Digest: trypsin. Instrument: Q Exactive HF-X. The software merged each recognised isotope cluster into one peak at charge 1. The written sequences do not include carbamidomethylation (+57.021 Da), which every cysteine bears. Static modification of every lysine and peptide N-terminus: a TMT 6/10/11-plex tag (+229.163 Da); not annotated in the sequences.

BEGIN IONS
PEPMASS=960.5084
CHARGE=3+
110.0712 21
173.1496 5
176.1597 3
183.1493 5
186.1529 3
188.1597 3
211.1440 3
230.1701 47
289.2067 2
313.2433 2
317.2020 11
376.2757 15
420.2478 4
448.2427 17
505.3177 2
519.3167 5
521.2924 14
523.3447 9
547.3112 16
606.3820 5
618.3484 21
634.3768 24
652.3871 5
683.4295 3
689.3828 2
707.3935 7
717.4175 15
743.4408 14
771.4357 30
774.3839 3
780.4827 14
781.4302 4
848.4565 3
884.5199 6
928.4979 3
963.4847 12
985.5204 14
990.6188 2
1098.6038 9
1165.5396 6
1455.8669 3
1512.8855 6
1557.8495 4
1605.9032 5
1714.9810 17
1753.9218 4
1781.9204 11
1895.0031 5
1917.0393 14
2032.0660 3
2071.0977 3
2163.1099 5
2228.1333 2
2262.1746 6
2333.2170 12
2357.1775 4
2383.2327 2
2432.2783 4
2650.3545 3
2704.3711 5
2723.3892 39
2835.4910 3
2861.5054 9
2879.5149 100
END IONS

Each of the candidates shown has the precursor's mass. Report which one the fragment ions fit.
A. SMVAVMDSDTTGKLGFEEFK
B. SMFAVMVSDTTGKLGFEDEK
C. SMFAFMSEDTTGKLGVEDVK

Best fit: A
How many b and y ions does each candidate match? 28 for A, 5 for B and 4 for C.

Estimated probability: 99%
Peak labels: {"intact tag": 230.17, "a(1)": 289.21, "b(1)": 317.20, "y(1)": 376.28, "a(2)": 420.25, "b(2)": 448.24, "a(3)": 519.32, "y(2)": 523.34, "b(3)": 547.31, "b(4)": 618.35, "y(3)-H2O": 634.38, "y(3)": 652.39, "b(5)": 717.42, "y(4)": 781.43, "b(6)": 848.46, "y(5)": 928.50, "b(7)": 963.48, "y(6)": 985.52, "y(7)": 1098.60, "b(9)": 1165.54, "y(8)": 1455.87, "y(9)": 1512.89, "y(11)": 1714.98, "a(13)": 1753.92, "b(13)": 1781.92, "b(14)": 1895.00, "y(13)": 1917.04, "y(14)": 2032.07, "y(15)": 2163.11, "b(17)": 2228.13, "y(16)": 2262.17, "y(17)": 2333.22, "b(18)": 2357.18, "y(18)": 2432.28, "p": 2879.51}